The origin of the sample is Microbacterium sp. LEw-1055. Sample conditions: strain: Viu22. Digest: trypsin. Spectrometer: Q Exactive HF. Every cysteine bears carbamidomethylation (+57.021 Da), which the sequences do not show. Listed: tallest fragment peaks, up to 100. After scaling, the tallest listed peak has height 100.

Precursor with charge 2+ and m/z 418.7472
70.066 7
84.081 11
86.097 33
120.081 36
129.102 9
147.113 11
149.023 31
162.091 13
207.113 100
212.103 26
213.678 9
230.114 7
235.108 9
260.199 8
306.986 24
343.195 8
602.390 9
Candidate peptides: {"SFASALLK": "90%"}
Elemental formula: C39H65N9O11
Calculated monoisotopic mass: 835.4804 Da
Bonds covered: 3 of 7
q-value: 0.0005
Observed mass: 835.480 Da
Order taken from the database: S1-F2, A3-L6
Annotated peaks: 84.081 (imm. K-NH3), 86.097 (imm. L/I), 120.081 (imm. F), 129.102 (y1-H2O), 147.113 (y1), 207.113 (a2), 212.103 (int(ASA-H2O)), 230.114 (int(ASA)), 235.108 (b2), 260.199 (y2), 343.195 (int(ASAL)), 602.390 (y6)